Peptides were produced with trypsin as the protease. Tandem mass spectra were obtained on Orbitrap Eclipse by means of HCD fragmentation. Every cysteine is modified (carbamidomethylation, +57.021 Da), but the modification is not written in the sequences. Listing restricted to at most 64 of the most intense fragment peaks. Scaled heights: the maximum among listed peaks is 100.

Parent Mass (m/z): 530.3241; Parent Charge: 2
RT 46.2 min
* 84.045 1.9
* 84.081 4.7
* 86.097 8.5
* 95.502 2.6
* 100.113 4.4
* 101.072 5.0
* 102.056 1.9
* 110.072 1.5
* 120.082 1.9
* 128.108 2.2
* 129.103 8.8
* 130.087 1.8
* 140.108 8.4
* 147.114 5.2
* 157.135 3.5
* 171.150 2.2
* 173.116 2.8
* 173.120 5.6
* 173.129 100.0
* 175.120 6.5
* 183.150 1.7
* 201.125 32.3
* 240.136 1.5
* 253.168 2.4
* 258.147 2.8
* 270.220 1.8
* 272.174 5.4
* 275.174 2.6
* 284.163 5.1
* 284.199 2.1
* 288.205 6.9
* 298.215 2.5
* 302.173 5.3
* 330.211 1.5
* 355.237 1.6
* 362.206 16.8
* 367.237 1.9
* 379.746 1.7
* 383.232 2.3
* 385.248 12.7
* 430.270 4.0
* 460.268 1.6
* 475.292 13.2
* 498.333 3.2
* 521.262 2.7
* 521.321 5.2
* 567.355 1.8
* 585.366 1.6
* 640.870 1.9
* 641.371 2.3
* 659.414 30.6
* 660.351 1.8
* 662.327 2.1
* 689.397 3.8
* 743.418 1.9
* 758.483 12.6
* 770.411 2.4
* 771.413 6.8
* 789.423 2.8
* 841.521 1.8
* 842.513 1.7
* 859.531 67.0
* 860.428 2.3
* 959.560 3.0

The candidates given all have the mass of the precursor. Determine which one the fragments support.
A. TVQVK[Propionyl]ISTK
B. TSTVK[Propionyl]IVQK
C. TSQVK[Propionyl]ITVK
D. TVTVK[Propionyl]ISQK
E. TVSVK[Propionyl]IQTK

TVTVK[Propionyl]ISQK (D). Ion types: b and y; matched: 4 for A, 2 for B, 1 for C, 13 for D and 4 for E.

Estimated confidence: 0.90
Interpreted peaks: 84.045 imm Q-NH3, 84.081 imm K-NH3, 86.097 imm L/I, 101.072 imm Q, 129.103 y1-H2O, 130.087 y1-NH3, 147.114 y1, 173.129 a2, 201.125 b2, 258.147 y2-NH3, 270.220 internal-K[Propionyl]I-CO, 275.174 y2, 284.163 b3-H2O, 284.199 internal-VK[Propionyl], 298.215 internal-K[Propionyl]I, 302.173 b3, 330.211 y5(2+), 362.206 y3, 367.237 internal-TVK[Propionyl]-H2O, 379.746 y6(2+), 383.232 b4-H2O, 385.248 internal-TVK[Propionyl], 430.270 y7(2+), 475.292 y4, 498.333 internal-TVK[Propionyl]I, 521.321 precursor-H2O(2+), 567.355 b5-H2O, 585.366 b5, 659.414 y5, 758.483 y6, 841.521 y7-H2O, 859.531 y7